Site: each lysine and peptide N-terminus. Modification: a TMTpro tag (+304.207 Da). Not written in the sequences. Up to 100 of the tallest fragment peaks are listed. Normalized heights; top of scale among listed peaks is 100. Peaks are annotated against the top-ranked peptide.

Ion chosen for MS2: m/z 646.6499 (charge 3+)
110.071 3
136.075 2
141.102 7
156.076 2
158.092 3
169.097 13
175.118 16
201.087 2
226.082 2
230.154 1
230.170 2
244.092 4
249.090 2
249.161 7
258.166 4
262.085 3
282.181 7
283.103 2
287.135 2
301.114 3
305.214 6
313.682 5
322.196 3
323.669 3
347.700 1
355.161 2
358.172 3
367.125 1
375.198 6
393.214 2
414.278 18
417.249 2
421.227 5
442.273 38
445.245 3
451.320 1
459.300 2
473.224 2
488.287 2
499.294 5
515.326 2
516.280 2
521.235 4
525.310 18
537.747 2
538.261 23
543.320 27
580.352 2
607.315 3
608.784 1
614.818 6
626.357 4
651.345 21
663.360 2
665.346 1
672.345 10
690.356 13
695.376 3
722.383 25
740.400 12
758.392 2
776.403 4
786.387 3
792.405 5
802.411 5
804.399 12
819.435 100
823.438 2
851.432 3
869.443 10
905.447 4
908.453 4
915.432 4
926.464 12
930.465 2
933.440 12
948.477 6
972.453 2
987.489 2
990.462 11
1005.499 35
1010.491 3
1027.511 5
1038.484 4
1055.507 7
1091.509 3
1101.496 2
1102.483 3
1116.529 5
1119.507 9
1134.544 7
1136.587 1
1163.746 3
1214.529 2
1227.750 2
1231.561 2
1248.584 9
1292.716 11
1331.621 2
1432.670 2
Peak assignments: 819.435 y7, 442.273 b1, 1005.499 y9, 543.320 b2, 722.383 y6, 538.261 y4, 651.345 y5, 525.310 b2-H2O, 414.278 a1, 175.118 y1, 690.356 b3, 169.097 int(PA), 933.440 b5, 926.464 b6-CH4SO, 740.400 b4-CH4SO, 804.399 b4, 990.462 b6, 869.443 b5-CH4SO, 672.345 b3-H2O, 1248.584 y11, 1119.507 b7, 1134.544 y10, 141.102 int(PA-CO), 282.181 int(PAI), 1055.507 b7-CH4SO, 375.198 y3, 948.477 y8, 305.214 whole tag, 1116.529 y10-H2O, 802.411 y7-NH3, 905.447 a5, 776.403 a4, 626.357 b3-CH4SO, 521.235 y4-NH3, 244.092 int(NE), 915.432 b5-H2O, 1102.483 b7-NH3, 110.071 imm H, 786.387 b4-H2O, 358.172 y3-NH3, 301.114 int(NEG), 262.085 int(M[Oxidation]N), 158.092 y1-NH3, 445.245 int(PAIY), 1091.509 a7, 930.465 y8-H2O, 1231.561 y11-NH3, 283.103 int(NEG-H2O), 987.489 y9-H2O, 136.075 imm Y, 972.453 b6-H2O, 226.082 int(NE-H2O), 287.135 y2-NH3, 201.087 int(AE), 249.090 int(TM[Oxidation]), 515.326 a2, 1432.670 y13-CH4SO, 1101.496 b7-H2O, 1331.621 y12-CH4SO, 516.280 int(PAIYA), 355.161 int(GEPA), 608.784 b8++
Leading candidate: HTM[Oxidation]NEGEPAIYAER - 99%
Molecular formula: C76[13C]7H129N21[15N]2O28S; Theoretical neutral mass: 1936.9274 Da; Precursor mass error: +0.3 ppm; Share of listed intensity explained: 84%; Cleavages seen: 12 of 13; From protein: Testin (Tes, Q921W7); Species: Mus musculus; Neutral mass: 1936.928 Da; Stretches of unproven order: A12-E13

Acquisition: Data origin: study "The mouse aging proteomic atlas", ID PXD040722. organism=Mus musculus. Sample conditions: strain: C57BL/6J; genotype: wild type; mixed in run: ages 6, 15, 24 and 30 months. Enzyme used for proteolysis: trypsin. Measured on Orbitrap Fusion Lumos.